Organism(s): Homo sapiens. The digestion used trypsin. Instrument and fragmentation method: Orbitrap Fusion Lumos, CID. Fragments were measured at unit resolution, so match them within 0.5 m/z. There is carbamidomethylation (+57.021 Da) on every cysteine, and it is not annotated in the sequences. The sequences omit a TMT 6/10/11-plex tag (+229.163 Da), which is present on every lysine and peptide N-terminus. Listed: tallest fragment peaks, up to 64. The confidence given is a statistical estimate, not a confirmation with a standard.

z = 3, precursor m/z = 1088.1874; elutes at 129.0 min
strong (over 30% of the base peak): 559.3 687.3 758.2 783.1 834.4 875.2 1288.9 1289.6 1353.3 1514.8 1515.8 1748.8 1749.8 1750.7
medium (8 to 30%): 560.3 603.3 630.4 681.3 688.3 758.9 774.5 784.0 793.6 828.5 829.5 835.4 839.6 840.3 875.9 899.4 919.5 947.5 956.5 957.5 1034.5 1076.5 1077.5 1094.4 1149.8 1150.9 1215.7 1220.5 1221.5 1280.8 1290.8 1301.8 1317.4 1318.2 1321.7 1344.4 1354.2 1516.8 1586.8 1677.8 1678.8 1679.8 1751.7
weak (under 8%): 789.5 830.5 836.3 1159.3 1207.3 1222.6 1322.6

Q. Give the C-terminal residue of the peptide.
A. R, that is, arginine.

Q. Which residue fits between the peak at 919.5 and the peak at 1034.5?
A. Measured gap 115.0 versus residue mass 115.0: a match to aspartate (D).

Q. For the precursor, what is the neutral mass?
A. Multiplying (m/z − 1.00728) by 3 gives a neutral mass of 3261.540 Da.

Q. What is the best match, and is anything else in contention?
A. GCGVGQMDWTQDLAPQNVELFGAPSEAR (confident)

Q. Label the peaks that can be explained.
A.
758.2,y14++
559.3,y5
687.3,y7
1748.8,b14
875.2,b14++
1514.8,y14
834.4,y8
1289.6,y12
1288.9,b21++
560.3,y5 isotope
688.3,y7 isotope
793.6,y15++
1076.5,y10
1220.5,b9
1094.4,b18++
947.5,y9
1034.5,b8
630.4,y6
1317.4,b22++
1677.8,b13
1290.8,y12 isotope
1077.5,y10 isotope
603.3,b4
919.5,b7
1149.8,b19-H2O++
1321.7,b10 or y24-H2O++

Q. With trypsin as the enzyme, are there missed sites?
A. No, none.

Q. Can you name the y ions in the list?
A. y5, y6, y7, y8, y9, y10, y12, y14 and y15.

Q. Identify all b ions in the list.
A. b4, b7, b8, b9, b13, b14, b18, b21 and b22.